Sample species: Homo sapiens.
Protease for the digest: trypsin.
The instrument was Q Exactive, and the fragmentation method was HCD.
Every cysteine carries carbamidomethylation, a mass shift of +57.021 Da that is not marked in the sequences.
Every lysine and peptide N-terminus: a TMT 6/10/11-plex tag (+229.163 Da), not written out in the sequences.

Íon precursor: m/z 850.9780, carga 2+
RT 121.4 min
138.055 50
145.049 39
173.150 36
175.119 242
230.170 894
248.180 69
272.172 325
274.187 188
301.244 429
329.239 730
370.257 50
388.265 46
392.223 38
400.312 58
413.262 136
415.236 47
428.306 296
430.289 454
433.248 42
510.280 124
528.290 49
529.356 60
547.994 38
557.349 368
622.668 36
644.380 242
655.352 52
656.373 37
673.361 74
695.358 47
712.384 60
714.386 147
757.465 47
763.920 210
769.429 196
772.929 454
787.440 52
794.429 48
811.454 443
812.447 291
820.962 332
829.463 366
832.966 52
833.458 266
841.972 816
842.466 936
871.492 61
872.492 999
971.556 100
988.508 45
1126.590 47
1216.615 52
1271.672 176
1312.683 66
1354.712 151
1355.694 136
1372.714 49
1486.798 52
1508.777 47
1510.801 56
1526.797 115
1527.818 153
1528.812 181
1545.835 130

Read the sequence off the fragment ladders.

A neutral mass of 1699.941 Da follows from the precursor at m/z 850.9780 with charge 2+.

y-ion ladder, read starting at the C-terminus, from H2O plus a proton (19.018):
y1 175.119: +156.101 = R
y2 274.187: +99.068 = V
y3 430.289: +156.102 = R
y? 829.463: +399.174 = residues not identified by this step
y? 1372.714: +543.251 = residues not identified by this step
From: last y ion; to: whole peptide (MH+); difference: 328.23 = V with the terminal +229.16

b ladder (N-terminus first), start = proton (1.007):
b1 329.239: +328.232 = V with the terminal +229.16
b2 428.306: +99.067 = V
b3 557.349: +129.043 = E
b4 644.380: +87.031 = S
b5 757.465: +113.085 = L/I
b6 872.492: +115.027 = D
b7 971.556: +99.064 = V
b? 1271.672: +300.116 = possibly H + Y, or N + W
Between the last b ion and the whole peptide (MH+ - H2O): 411.27 = residues not identified by this step

Sequence with mass gaps: VVESLDV[300.116]RVR. Read L as L or I.

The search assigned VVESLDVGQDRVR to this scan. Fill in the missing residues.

The gap of 300.116 is GQD, calculated 300.107.
Whole peptide: calculated 1699.942 Da, measured 1699.941.

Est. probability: 99%
Peak annotations: 872.492 b(6)+, 842.466 precursor-NH3++, 230.170 tag ion, 841.972 precursor-H2O++, 329.239 b(1)+, 430.289 y(3)+, 811.454 y(7)-H2O+, 301.244 a(1)+, 557.349 b(3)+, 829.463 y(7)+, 428.306 b(2)+, 175.119 y(1)+, 644.380 b(4)+, 763.920 b(12)++, 274.187 y(2)+, 1271.672 b(10)+, 1354.712 y(12)-H2O+, 714.386 b(11)++, 1355.694 y(12)-NH3+, 413.262 y(3)-NH3+, 971.556 b(7)+, 529.356 a(3)+, 712.384 y(6)-H2O+, 400.312 a(2)+, 1372.714 y(12)+, 528.290 y(4)-NH3+, 757.465 b(5)+, 1126.590 y(10)-H2O+, 415.236 y(7)++